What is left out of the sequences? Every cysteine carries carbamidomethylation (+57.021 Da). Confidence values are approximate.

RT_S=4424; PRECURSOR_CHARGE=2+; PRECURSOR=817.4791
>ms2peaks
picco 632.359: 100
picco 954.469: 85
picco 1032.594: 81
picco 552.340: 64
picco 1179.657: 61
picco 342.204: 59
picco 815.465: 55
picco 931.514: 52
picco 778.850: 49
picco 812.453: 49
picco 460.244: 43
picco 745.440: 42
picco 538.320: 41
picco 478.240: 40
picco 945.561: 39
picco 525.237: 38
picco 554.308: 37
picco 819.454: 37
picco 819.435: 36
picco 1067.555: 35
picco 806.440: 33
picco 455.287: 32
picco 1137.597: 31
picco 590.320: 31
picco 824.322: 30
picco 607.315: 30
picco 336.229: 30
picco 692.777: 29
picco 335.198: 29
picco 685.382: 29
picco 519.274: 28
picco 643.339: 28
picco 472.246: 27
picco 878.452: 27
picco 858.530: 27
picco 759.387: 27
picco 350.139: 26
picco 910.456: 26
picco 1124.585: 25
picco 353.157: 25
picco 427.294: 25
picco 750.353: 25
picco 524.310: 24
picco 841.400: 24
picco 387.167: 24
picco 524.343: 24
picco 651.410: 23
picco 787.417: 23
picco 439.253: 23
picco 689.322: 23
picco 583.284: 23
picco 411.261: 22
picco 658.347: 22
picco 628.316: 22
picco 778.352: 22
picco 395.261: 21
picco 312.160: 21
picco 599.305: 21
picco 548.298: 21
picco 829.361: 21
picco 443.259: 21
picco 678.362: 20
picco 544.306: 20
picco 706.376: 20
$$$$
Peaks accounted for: 335.198 is y3 +TSK, 632.359 is y6 +PSI, 745.440 is y7 +L, 858.530 is y8 +L, 945.561 is y9 +S, 1032.594 is y10 +S, 1179.657 is y11 +F, 342.204 is b3 +VLE, 455.287 is b4 +L, 427.294 is a4, 411.261 is internal-SLLP
Proposed peptide: VLELFSSLLPSITSK (90%)
Precursor error: +6.0 ppm | Order not fixed by the main ion series: V1-E3, P10-I12, T13-K15

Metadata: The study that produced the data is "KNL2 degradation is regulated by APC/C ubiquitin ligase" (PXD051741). Sample species: Arabidopsis thaliana. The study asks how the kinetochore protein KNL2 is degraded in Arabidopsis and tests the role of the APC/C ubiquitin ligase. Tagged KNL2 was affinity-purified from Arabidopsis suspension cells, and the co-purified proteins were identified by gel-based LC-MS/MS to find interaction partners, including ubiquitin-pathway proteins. Sample details: extract: IgG bead affinity purification, in-gel tryptic digest. Enzymatic digestion was performed using trypsin. The spectra were recorded on maXis.